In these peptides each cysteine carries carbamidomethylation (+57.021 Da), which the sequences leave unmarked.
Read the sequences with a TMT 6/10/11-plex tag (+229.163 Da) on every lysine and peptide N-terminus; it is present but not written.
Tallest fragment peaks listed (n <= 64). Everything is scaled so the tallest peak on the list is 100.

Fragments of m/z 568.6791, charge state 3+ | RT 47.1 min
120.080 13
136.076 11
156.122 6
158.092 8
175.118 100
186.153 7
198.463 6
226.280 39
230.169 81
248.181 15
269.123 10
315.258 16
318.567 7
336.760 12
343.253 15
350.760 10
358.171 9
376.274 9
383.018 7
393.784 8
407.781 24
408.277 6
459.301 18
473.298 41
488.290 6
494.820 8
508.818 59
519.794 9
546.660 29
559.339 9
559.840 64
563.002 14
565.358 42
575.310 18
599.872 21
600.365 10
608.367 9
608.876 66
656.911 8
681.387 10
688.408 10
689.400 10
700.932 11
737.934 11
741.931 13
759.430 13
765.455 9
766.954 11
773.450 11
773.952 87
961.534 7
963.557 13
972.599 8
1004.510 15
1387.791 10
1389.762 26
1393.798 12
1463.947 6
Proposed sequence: LKNMALSIAER
Assignment confidence: 0.99
Other possibilities: none found
Formula: C69[13C]8H136N18[15N]2O20S
Calculated mass: 1703.0170 Da
Mass error: -0.9 ppm
Intensity explained: 54%
Bond coverage: 9 of 10
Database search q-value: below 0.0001
From protein: Nuclear pore complex protein Nup93 (NUP93, Q8N1F7)
Location: 663-673
Organism: Homo sapiens
Residues whose order the peaks leave open: I8-A9
Marked peaks: 158.09 -> y1-NH3, 175.12 -> y1, 230.17 -> tag ion, 315.26 -> a1, 343.25 -> b1, 350.76 -> b2^2, 358.17 -> y3-NH3, 407.78 -> b3^2, 473.30 -> b4^2, 488.29 -> y4, 508.82 -> b5^2, 563.00 -> parent-NH3^3, 565.36 -> b6^2, 575.31 -> y5, 599.87 -> b7-H2O^2, 600.37 -> b7-NH3^2, 608.88 -> b7^2, 656.91 -> b8-NH3^2, 681.39 -> y10^2, 688.41 -> y6, 700.93 -> b9^2, 759.43 -> y7, 765.46 -> b10^2, 1004.51 -> y9

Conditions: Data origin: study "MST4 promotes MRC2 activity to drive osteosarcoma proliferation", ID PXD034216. The sample comes from Homo sapiens. Conditions of this sample: strain: SaOS-2; material: osteosarcoma cells; tmt mix: MST4 overexpression and empty vector control, three replicates each. The enzyme used for digestion was trypsin. Measured on Orbitrap Fusion (HCD).